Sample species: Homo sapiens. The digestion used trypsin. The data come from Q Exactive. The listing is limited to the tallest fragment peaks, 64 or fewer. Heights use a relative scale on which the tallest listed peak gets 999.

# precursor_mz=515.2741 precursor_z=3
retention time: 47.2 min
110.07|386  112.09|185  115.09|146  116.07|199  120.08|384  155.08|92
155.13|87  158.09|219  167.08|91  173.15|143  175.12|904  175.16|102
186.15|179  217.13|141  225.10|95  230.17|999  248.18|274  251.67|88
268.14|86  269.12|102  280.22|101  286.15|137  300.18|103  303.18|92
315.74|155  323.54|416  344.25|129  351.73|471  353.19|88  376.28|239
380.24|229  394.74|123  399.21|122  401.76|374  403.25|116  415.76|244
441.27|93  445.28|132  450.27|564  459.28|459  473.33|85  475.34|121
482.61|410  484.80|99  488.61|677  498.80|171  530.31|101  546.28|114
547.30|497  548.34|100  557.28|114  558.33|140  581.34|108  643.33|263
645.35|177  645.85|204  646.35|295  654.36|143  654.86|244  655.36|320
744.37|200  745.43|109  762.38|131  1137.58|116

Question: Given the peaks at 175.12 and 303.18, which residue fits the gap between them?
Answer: A gap of 128.06 fits glutamine (Q), residue mass 128.06.

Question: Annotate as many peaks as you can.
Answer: 175.12 = y1 | 303.18 = y2 | 547.30 = y4 | 351.73 = b2^2+ | 380.24 = b3^2+ | 415.76 = b4^2+ | 158.09 = y1-NH3 | 286.15 = y2-NH3 | 744.37 = y7-H3PO4 | 450.27 = b5-H3PO4^2+ | 498.80 = b6-H3PO4^2+ | 482.61 = prec-H3PO4^3+ | 112.09 = Imm-R-NH3 | 120.08 = Imm-F | 230.17 = tag ion

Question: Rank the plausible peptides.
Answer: [TMT6plex]-K[TMT6plex]DGAS[Phospho]PFQR
How sure: confident

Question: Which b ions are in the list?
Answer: b2, b3 and b4.

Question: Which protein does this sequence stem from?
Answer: Histone-lysine N-methyltransferase 2C (KMT2C, Q8NEZ4), residues 42 to 50.

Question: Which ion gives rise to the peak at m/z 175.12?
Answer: m/z 175.12 corresponds to y1, i.e. the last residue (R), charge 1+.